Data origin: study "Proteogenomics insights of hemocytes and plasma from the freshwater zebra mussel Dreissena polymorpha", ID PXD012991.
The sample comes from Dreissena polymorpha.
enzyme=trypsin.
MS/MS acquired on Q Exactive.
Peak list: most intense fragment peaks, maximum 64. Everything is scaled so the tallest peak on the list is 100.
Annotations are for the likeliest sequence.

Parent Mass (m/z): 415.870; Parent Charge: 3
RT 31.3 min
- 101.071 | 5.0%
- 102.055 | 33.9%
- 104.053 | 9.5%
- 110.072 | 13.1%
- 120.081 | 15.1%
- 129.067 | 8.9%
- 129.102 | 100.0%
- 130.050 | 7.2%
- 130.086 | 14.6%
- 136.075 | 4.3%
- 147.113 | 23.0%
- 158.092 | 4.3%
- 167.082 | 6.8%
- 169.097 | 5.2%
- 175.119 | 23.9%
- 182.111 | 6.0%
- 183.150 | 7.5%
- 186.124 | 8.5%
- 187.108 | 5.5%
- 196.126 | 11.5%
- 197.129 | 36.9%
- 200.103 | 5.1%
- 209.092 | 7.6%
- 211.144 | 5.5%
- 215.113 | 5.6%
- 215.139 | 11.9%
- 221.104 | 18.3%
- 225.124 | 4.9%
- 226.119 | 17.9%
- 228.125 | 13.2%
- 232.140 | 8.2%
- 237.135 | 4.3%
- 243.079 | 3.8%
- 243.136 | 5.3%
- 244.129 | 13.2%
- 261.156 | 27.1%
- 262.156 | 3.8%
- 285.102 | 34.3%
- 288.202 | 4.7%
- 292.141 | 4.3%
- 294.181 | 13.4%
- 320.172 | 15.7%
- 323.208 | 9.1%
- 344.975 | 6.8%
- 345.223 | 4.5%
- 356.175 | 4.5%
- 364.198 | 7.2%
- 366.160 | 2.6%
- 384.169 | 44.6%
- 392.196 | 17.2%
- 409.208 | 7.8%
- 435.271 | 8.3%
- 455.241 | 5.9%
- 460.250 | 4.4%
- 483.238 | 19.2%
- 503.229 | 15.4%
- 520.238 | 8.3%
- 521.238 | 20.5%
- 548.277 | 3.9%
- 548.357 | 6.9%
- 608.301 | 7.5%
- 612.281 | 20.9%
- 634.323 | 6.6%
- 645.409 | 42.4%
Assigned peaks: imm E (102.055); imm M (104.053); imm H (110.072); y1-H2O+ (129.102); y1-NH3+ (130.086); y1+ (147.113); b2-CH4SO+ (221.104); y2-NH3+ (244.129); y2+ (261.156); b2+ (285.102); b3-CH4SO+ (320.172); a3+ (356.175); b3-H2O+ (366.160); b3+ (384.169); y3+ (392.196); a4+ (455.241); b4+ (483.238); y4-H2O+ (503.229); y4+ (521.238); b5+ (612.281); y5+ (634.323)
First choice: M(ox)HVVEIEMNK - 0.99
PTMs: oxidation on M1
Formula: C52H88N14O17S2
Cleavages seen: 8 of 9
Taxon: Dreissena polymorpha
Neutral mass: 1244.588 Da